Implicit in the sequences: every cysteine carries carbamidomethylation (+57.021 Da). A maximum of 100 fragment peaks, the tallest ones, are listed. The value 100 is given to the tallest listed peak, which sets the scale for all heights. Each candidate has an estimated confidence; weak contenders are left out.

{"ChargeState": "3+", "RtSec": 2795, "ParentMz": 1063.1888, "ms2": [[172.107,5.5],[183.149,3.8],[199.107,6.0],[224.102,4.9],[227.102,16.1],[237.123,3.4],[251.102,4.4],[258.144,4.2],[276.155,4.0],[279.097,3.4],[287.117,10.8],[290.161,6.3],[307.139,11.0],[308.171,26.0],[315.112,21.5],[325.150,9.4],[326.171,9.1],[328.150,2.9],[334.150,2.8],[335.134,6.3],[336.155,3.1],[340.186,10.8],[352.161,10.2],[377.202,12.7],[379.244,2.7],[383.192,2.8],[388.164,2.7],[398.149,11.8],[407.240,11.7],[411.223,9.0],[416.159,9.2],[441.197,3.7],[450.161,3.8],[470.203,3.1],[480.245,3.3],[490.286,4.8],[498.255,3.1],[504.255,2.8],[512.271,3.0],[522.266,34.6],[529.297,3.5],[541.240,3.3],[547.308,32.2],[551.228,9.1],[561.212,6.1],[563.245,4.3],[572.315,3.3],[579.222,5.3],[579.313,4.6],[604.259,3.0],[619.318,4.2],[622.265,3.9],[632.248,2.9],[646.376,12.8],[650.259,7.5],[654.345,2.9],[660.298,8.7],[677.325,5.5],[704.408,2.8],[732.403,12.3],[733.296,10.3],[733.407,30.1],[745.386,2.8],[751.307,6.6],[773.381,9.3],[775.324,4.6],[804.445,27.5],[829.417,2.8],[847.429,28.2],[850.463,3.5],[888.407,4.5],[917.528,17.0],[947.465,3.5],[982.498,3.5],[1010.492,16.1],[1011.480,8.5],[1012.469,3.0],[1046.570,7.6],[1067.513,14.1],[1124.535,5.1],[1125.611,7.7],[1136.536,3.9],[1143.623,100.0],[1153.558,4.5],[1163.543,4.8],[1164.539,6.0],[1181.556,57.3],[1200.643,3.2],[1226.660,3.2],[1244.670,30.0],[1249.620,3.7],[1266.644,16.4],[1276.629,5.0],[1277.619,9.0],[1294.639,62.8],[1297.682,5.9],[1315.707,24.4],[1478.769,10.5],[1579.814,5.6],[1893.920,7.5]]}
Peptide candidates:
* GLHVDPIDYGNIPGCTYATPEIASVGLTEK (confidence 99%)
Modified residues: only the fixed ones
Theoretical neutral mass: 3186.5543 Da
Precursor error: -3.1 ppm
Intensity explained: 81%
From protein: Dihydrolipoyl dehydrogenase (Fjoh_4676, A5FAU2)
Residues the ladder does not order: G1-H3, P13-C15, E29-K30
Ions assigned: 199.11 is internal-TP, 227.10 is internal-PE, 251.10 is internal-DY-CO, 258.14 is y2-H2O, 276.16 is y2, 279.10 is internal-DY, 290.16 is b3-H2O, 308.17 is b3, 315.11 is internal-PGC, 326.17 is internal-DPI, 328.15 is internal-TPE, 335.13 is internal-YGN, 336.16 is internal-TYA, 340.19 is internal-PEI, 352.16 is internal-HVD, 377.20 is y3, 379.24 is a4, 407.24 is b4, 411.22 is internal-PEIA, 416.16 is internal-PGCT, 441.20 is internal-DPID, 450.16 is internal-DYGN, 490.29 is y4, 498.26 is internal-PEIAS, 504.26 is b5-H2O, 522.27 is b5, 529.30 is y5-H2O, 547.31 is y5, 572.32 is y11^2, 579.22 is internal-PGCTY, 619.32 is b6, 646.38 is y6, 650.26 is internal-PGCTYA, 660.30 is internal-PIDYGN, 704.41 is a7, 732.40 is b7, 733.41 is y7, 804.45 is y8, 829.42 is b8-H2O, 847.43 is b8, 917.53 is y9, 947.47 is y18^2, 982.50 is a9, 1010.49 is b9, 1046.57 is y10, 1067.51 is b10, 1125.61 is y11-H2O, 1143.62 is y11, 1153.56 is a11, 1163.54 is b11-H2O, 1164.54 is b11-NH3, 1181.56 is b11, 1226.66 is y12-H2O, 1244.67 is y12, 1266.64 is a12, 1276.63 is b12-H2O, 1277.62 is b12-NH3, 1294.64 is b12, 1315.71 is y13, 1478.77 is y14, 1579.81 is y15, 1893.92 is y18

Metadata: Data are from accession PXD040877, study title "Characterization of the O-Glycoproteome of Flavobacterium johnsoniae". The sample comes from Flavobacterium johnsoniae UW101. Conditions of this sample: strain: UW101; extract: SDS-PAGE gel bands, trypsin digest. Digestion was done with trypsin. The measurements were made on Orbitrap Fusion Lumos.